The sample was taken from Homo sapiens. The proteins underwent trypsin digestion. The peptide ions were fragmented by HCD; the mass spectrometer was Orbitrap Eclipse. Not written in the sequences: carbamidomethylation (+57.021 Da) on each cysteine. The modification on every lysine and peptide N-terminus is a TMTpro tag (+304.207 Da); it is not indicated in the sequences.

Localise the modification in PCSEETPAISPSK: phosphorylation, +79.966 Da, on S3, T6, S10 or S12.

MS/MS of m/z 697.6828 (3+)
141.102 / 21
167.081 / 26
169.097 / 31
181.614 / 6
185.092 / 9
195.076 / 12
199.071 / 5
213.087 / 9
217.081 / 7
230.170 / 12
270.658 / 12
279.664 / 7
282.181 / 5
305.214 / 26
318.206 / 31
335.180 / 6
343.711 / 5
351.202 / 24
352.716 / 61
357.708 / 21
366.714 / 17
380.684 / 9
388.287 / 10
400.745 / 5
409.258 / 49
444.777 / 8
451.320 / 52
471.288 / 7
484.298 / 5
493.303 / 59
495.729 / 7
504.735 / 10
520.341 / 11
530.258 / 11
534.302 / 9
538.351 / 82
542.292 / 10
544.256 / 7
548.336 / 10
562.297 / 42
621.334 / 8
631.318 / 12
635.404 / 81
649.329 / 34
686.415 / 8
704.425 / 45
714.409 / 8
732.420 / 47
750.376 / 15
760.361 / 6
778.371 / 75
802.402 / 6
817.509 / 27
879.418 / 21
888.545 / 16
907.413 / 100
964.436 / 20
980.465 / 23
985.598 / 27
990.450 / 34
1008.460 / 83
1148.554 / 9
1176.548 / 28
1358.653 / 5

A fit to y3^2 at 318.206, y2 at 538.351 and y3 at 635.404 is obtained with S10 and not with S12. y7^2 at 542.292, b6 at 1008.460 and b8 at 1176.548: consistent with S10, not with T6. b4 at 778.371, b5 at 907.413 and b6 at 1008.460 will fit S10 but will not fit S3. The location is S10: PCSEETPAIS(+79.97)PSK.

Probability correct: 0.99
Explained peaks: {"y1 +K": 451.320, "y2 +S": 538.351, "y3 +P": 635.404, "y3^2": 318.206, "y4 +S(+79.97)": 802.402, "y7^2 +PAI": 542.292, "b2 +PC": 562.297, "b3 +S": 649.329, "b4 +E": 778.371, "b5 +E": 907.413, "b6 +T": 1008.460, "b8 +PA": 1176.548, "y2-H2O": 520.341, "y4-H3PO4": 704.425, "y4-H3PO4^2": 352.716, "y5-H3PO4": 817.509, "y5-H3PO4^2": 409.258, "y6-H3PO4": 888.545, "y6-H3PO4^2": 444.777, "y7-H3PO4": 985.598, "y7-H3PO4^2": 493.303, "b3-H2O": 631.318, "b4-H2O": 760.361, "b6-H2O": 990.450, "b10-H3PO4": 1358.653, "a2": 534.302, "a3": 621.334, "a4": 750.376, "a5": 879.418, "a6": 980.465, "a8": 1148.554, "internal-PA-CO": 141.102, "internal-PS-H2O": 167.081, "internal-PA": 169.097, "internal-PS": 185.092, "internal-SE-H2O": 199.071, "internal-SE": 217.081, "internal-PAI": 282.181, "tag ion": 305.214}